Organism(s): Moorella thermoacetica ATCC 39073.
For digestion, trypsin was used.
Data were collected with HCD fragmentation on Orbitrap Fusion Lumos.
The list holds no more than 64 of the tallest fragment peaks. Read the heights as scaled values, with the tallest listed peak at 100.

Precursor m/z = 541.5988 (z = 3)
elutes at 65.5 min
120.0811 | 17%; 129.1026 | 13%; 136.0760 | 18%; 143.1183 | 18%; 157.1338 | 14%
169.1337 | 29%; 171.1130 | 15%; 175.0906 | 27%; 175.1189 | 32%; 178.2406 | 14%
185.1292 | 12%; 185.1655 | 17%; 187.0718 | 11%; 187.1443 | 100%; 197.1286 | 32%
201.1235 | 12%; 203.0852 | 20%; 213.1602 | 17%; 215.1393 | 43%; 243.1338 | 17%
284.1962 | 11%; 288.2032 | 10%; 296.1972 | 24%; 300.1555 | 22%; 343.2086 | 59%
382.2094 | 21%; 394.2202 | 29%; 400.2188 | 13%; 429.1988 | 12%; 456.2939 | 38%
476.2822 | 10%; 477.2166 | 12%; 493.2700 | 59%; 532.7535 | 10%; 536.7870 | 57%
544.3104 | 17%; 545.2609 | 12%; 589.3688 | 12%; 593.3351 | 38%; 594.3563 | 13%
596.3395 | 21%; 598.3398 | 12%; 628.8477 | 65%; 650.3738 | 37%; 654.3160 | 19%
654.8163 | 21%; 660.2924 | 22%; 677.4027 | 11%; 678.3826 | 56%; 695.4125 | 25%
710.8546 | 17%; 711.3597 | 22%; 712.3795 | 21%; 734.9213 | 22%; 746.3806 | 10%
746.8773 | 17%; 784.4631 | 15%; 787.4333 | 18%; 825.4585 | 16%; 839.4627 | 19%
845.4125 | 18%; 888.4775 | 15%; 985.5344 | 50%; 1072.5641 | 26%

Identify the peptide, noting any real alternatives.
MALSFDLGKDSDPAR
Confidence in the match: 0.99
Next best: none

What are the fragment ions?
120.0811,imm(F)
175.0906,a2
175.1189,y1
203.0852,b2
343.2086,y3
545.2609,y5
654.3160,y12²⁺
654.8163,y12²⁺ M+1
660.2924,y6
710.8546,y13²⁺
711.3597,y13²⁺ M+1
746.3806,y14²⁺
746.8773,y14²⁺ M+1
845.4125,y8
Probable second peptide in the scan: TLGGAPVVIVALSPTHGHPALR [z=4] - b2 215.1393, y2 288.2032, b5 400.2188, y4 456.2939, b7 596.3395, y6 650.3738, b8 695.4125, y7 787.4333, y8 888.4775, y9 985.5344, y10 1072.5641